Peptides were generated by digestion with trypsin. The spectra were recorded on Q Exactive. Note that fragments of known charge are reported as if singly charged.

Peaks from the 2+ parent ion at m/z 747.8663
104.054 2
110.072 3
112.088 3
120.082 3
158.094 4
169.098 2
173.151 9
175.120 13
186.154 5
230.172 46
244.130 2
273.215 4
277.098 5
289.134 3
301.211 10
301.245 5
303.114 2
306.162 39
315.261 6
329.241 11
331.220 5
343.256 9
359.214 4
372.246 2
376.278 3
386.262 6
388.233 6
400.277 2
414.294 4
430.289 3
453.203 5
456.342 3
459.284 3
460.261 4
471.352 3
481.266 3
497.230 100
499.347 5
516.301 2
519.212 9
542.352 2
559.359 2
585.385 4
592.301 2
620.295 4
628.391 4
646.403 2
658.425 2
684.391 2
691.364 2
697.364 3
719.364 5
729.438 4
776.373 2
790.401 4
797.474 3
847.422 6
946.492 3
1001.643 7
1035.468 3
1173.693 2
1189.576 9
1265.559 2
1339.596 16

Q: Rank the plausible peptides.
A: (tmt)-TEC(cam)VAGVQDMR
Confidence in the match: secure, 99%
Other candidates: nothing close

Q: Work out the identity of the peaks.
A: 104.054 imm(M), 112.088 imm(R-NH3), 158.094 y1-NH3, 175.120 y1, 230.172 cleaved tag, 289.134 y2-NH3, 306.162 y2, 331.220 b1, 460.261 b2, 592.301 a3, 620.295 b3, 691.364 a4, 719.364 b4, 776.373 y7, 790.401 b5, 847.422 b6, 946.492 b7, 1035.468 y9, 1189.576 b9

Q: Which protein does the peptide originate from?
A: GTP cyclohydrolase (H16_B1597, Q0K0U2), residues 315 to 325.

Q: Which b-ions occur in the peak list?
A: b1, b2, b3, b4, b5, b6, b7 and b9.